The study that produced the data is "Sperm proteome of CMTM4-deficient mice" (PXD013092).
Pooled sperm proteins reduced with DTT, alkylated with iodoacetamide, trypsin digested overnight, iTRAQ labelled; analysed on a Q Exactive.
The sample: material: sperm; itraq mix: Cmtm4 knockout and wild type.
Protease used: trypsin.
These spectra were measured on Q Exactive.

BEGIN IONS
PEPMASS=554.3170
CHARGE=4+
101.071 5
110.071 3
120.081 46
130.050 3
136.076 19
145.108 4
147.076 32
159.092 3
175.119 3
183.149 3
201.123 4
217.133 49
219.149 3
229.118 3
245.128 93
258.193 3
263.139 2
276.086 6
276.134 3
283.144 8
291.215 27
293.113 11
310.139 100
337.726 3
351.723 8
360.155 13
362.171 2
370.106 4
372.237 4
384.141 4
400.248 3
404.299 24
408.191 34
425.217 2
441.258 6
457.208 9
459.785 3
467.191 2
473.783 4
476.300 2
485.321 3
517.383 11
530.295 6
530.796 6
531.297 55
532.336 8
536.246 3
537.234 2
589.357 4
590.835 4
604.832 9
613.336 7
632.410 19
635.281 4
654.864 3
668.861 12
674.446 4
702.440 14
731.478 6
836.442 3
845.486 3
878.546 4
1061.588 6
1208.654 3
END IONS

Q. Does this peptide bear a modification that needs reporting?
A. Yes. Reportable: an iTRAQ 4-plex tag on the N-terminus, an iTRAQ 4-plex tag on K1, deamidation on N2 and an iTRAQ 4-plex tag on K15.

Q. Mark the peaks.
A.
  101.071 imm(Q)
  120.081 imm(F)
  145.108 whole tag
  291.215 y1
  351.723 b4^2+
  360.155 internal PFD
  362.171 internal FVD
  400.248 b5^2+
  404.299 y2
  473.783 b6^2+
  517.383 y3
  531.297 b7^2+
  532.336 b2
  589.357 b3
  604.832 b8^2+
  632.410 y4
  635.281 internal PFDFQ
  668.861 b9^2+
  674.446 a4
  702.440 b4
  731.478 y5
  878.546 y6
  1061.588 b7
  1208.654 b8

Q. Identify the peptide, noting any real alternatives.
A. [iTRAQ4plex]-K[iTRAQ4plex]N[Deamidated]GIPFDFQFVDLLK[iTRAQ4plex]
Est. probability: 99%
Runners-up: none found

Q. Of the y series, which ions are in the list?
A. y1, y2, y3, y4, y5 and y6.

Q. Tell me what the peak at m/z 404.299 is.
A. That peak, m/z 404.299, is y2: the last 2 residues (LK), charge 1+.

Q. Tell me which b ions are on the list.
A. b2, b3, b4, b5, b6, b7, b8 and b9.

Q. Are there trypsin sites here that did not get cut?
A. 1 missed: after K1.